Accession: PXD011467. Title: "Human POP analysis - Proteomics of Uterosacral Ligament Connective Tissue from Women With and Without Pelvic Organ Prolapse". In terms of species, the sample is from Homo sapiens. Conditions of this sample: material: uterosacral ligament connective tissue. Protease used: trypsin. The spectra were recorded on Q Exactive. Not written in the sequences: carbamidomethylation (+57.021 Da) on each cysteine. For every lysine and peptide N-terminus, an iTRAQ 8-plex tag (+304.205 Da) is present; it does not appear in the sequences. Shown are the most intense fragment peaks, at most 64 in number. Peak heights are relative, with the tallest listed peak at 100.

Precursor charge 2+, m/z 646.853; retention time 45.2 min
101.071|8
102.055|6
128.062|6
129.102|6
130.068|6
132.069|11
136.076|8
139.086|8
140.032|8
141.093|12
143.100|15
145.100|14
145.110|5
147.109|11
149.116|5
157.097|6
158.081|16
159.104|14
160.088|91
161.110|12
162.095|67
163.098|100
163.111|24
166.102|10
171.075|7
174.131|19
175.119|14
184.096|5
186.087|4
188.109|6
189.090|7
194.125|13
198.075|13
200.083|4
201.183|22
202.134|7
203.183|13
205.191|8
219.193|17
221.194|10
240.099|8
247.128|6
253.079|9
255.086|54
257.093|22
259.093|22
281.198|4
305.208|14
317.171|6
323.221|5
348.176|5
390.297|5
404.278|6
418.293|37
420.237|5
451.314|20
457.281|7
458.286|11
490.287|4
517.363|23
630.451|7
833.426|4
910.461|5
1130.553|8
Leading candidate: not identified
Precursor neutral mass: 1291.691 Da